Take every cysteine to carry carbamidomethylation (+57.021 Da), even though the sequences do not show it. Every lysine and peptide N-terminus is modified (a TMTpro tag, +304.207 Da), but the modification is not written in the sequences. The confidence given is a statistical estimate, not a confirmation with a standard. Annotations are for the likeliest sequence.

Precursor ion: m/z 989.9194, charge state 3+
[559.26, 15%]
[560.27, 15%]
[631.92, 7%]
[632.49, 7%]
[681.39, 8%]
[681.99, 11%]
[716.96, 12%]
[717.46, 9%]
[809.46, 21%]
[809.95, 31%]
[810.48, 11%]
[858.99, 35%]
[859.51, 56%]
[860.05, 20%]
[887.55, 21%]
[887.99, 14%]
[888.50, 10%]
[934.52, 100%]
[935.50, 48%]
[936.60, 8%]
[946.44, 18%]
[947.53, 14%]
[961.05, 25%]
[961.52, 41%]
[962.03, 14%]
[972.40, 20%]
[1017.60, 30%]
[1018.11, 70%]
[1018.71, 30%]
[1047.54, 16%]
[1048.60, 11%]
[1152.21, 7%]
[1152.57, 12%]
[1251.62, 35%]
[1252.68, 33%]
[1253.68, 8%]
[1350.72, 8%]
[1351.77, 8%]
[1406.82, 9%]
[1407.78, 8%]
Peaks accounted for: 934.52 = y6 | 1047.54 = y7 | 1251.62 = y9 | 1350.72 = y10 | 631.92 = b6²⁺ | 681.39 = b7²⁺ | 716.96 = b8²⁺ | 809.95 = b10²⁺ | 859.51 = b11²⁺ | 887.55 = b12²⁺ | 961.52 = b13²⁺ | 1018.11 = b14²⁺ | 935.50 = y6 13C | 1048.60 = y7 13C | 1252.68 = y9 13C | 1351.77 = y10 13C
Peptide candidates:
- KGNILQVAGQVGFLPAEEGK: 0.90
Precursor error: -0.4 ppm
Explained intensity: 58%
Bond coverage: 8 of 19
Measured neutral mass: 2966.736 Da

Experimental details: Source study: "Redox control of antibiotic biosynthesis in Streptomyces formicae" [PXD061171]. The sample derives from Streptomyces formicae. Experimental condition: material: whole-cell biomass; medium: SFM agar; time: 5 days growth. Digestion enzyme: trypsin. Fragmentation: CID; instrument: Orbitrap Eclipse. Low-resolution MS/MS; allow 0.5 m/z on fragment masses.